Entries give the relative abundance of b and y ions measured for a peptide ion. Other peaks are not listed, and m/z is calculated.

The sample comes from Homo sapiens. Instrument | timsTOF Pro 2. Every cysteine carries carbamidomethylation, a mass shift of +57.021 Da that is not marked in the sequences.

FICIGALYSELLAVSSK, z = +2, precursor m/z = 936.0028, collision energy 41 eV
{321.177, 400} [y3+],{421.190, 600} [b3+],{491.282, 211} [y5+],{604.366, 537} [y6+],{775.417, 211} [b7+],{846.493, 1000} [y8+],{938.480, 95} [b8+],{1096.589, 421} [y10+],{1154.555, 516} [b10+],{1209.672, 495} [y11+],
{1280.710, 337} [y12+],{1337.731, 726} [y13+]

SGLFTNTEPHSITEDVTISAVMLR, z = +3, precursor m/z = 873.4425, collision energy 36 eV
{258.145, 266} [b3+],{405.213, 302} [b4+],{419.243, 225} [y3+],{506.261, 261} [b5+],{518.312, 266} [y4+],{589.349, 1000} [y5+],{620.304, 329} [b6+],{676.381, 464} [y6+],{721.352, 252} [b7+],{789.465, 185} [y7+],
{815.373, 252} [b15++],{864.907, 293} [b16++],{884.967, 234} [y16++],{890.513, 356} [y8+],{915.431, 135} [b17++],{989.581, 90} [y9+],{1000.012, 383} [y18++],{1015.489, 248} [b19++],{1057.033, 149} [y19++],{1084.506, 270} [b10+],
{1104.608, 320} [y10+],{1107.557, 302} [y20++],{1171.538, 437} [b11+],{1181.091, 207} [y21++],{1233.651, 158} [y11+]

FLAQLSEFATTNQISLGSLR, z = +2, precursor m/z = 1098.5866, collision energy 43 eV
{375.235, 313} [y3+],{432.257, 427} [y4+],{460.255, 527} [b4+],{545.341, 1000} [y5+],{573.340, 333} [b5+],{632.373, 367} [y6+],{660.372, 307} [b6+],{745.457, 287} [y7+],{789.414, 307} [b7+],{873.515, 247} [y8+],
{936.483, 400} [b8+],{987.558, 67} [y9+],{1007.520, 380} [b9+],{1189.654, 353} [y11+],{1407.759, 427} [y13+],{1564.801, 260} [b14+],{1623.834, 120} [y15+],{1651.833, 60} [b15+]

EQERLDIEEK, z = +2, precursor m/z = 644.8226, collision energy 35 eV
{276.155, 667} [y2+],{405.198, 804} [y3+],{518.282, 726} [y4+],{543.252, 255} [b4+],{633.309, 1000} [y5+],{656.336, 216} [b5+],{771.363, 882} [b6+],{884.447, 88} [b7+],{1013.490, 598} [b8+],{1031.537, 441} [y8+],
{1142.532, 412} [b9+]

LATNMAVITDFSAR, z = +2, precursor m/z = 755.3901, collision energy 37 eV
{286.176, 153} [b3+],{531.260, 496} [b5+],{595.283, 336} [y5+],{602.297, 550} [b6+],{696.331, 450} [y6+],{701.365, 397} [b7+],{809.415, 1000} [y7+],{908.484, 260} [y8+],{979.521, 450} [y9+],{1110.561, 153} [y10+],
{1224.604, 76} [y11+]

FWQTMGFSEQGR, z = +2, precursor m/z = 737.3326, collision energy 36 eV
{334.155, 643} [b2+],{462.214, 371} [b3+],{563.261, 1000} [b4+],{576.274, 671} [y5+],{723.342, 843} [y6+],{751.323, 686} [b6+],{780.363, 671} [y7+]

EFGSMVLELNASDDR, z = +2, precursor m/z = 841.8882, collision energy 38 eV
{277.118, 191} [b2+],{290.146, 388} [y2+],{405.173, 372} [y3+],{421.172, 410} [b4+],{492.205, 301} [y4+],{552.212, 202} [b5+],{563.242, 432} [y5+],{651.281, 279} [b6+],{677.285, 694} [y6+],{764.365, 361} [b7+],
{790.369, 1000} [y7+],{893.407, 262} [b8+],{919.412, 628} [y8+],{1006.491, 219} [b9+],{1032.496, 415} [y9+],{1131.564, 344} [y10+],{1191.571, 323} [b11+],{1262.604, 202} [y11+],{1349.637, 158} [y12+],{1406.658, 202} [y13+]

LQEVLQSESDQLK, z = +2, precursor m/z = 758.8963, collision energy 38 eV
{242.150, 1000} [b2+],{371.193, 424} [b3+],{388.255, 124} [y3+],{470.261, 62} [b4+],{719.357, 277} [y6+],{806.389, 277} [y7+],{934.448, 333} [y8+],{1047.532, 192} [y9+],{1146.600, 232} [y10+],{1275.643, 294} [y11+]

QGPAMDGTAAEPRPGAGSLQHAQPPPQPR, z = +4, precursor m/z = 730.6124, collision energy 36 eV
{354.177, 583} [b4+],{485.218, 275} [b5+],{497.283, 494} [y4+],{514.275, 1000} [y9++],{691.389, 286} [y6+]

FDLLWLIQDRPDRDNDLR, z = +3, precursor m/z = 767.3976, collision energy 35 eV
{263.103, 595} [b2+],{288.203, 1000} [y2+],{376.187, 719} [b3+],{517.273, 454} [y4+],{578.794, 378} [y9++],{675.350, 324} [b5+],{700.337, 470} [y11++],{756.879, 303} [y12++],{788.401, 265} [y6+],{813.421, 384} [y13++],
{906.461, 357} [y14++],{963.003, 524} [y15++],{1006.995, 530} [b16++],{1144.604, 243} [b9+]